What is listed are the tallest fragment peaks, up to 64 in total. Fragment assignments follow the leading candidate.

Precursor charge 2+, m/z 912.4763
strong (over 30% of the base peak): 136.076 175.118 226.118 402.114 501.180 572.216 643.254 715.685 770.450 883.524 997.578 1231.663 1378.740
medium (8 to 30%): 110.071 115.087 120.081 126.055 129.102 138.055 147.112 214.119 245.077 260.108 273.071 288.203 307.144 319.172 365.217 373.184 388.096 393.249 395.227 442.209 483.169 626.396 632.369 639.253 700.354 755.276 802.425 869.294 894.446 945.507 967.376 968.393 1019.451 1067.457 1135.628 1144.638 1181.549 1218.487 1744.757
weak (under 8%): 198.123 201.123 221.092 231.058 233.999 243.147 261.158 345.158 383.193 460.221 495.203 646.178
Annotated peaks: 175.118 = y1, 288.203 = y2, 626.396 = y6, 770.450 = y8, 883.524 = y9, 997.578 = y10, 1144.638 = y11, 1231.663 = y12, 1378.740 = y13, 802.425 = y15^2, 221.092 = b2, 226.118 = int GPA, 373.184 = int PQF, 120.081 = Imm-F, 136.076 = Imm-Y
Putative peptide: GYPQFSFNLGSGPAIIR
Estimated confidence: almost certain
Precursor error: +0.8 ppm
Matched intensity: 45%
Backbone bonds with an ion: 10 of 16
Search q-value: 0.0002
Source protein: Basement membrane-specific heparan sulfate proteoglycan core protein isoform X32 (LOC409722, A0A7M7MMJ1)
Residues: 3428-3444
Taxon: Apis mellifera
Measured neutral mass: 1822.938 Da
Residues whose order the peaks leave open: G1-Y2, P3-Q4, G10-S11, G12-I15

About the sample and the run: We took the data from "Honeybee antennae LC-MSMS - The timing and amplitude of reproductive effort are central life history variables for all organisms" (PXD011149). Taxon: Apis mellifera. Cleavage enzyme: trypsin. Spectrometer: Q Exactive.